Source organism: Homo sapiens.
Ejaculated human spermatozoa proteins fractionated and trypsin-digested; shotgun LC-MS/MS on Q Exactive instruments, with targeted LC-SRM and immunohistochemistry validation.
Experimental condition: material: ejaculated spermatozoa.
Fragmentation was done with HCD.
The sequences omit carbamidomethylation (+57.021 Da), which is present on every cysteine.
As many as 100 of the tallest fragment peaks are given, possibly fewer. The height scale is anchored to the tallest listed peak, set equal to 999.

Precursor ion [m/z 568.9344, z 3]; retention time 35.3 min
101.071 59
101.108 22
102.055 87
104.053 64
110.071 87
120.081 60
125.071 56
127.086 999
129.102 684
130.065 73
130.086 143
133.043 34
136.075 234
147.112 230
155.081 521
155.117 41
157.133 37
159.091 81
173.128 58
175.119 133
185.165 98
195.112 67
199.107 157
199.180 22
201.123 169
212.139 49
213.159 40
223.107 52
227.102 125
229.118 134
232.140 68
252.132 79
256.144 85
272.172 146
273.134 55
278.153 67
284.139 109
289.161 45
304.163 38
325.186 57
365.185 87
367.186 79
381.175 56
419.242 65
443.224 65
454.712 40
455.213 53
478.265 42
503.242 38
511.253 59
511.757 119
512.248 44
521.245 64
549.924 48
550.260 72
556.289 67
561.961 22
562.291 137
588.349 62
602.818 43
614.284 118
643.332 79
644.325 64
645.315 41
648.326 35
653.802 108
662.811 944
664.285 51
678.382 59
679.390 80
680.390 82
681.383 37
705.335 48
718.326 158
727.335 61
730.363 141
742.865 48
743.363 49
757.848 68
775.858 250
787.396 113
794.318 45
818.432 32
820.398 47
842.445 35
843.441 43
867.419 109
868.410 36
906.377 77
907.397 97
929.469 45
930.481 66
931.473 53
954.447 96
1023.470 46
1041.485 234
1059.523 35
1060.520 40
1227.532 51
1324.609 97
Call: GPPEPWSSHSSHFPR (confidence 99%)
Modified residues: none
Precursor error: +0.5 ppm
Share of listed intensity explained: 52%
Source protein: Leucine-rich repeat-containing protein 37A3 (LRRC37A3, O60309)
Position in protein: 55-69
Measured neutral mass: 1703.781 Da
Assignments:
102.055,immonium E
110.071,immonium H
120.081,immonium F
127.086,a2
155.081,b2
159.091,immonium W
175.119,y1
195.112,internal-PP
199.107,internal-PE-CO
227.102,internal-PE
252.132,b3
256.144,internal-PW-CO
272.172,y2
284.139,internal-PW
381.175,b4
419.242,y3
512.248,y9-H2O++
521.245,y9++
549.924,y14+++
550.260,y14+++ 13C
614.284,y10++
643.332,y5
653.802,y11-H2O++
662.811,y11++
718.326,y12-H2O++
727.335,y12++
730.363,y6
775.858,y13++
867.419,y7
954.447,y8
1023.470,y9-H2O
1041.485,y9
1324.609,y11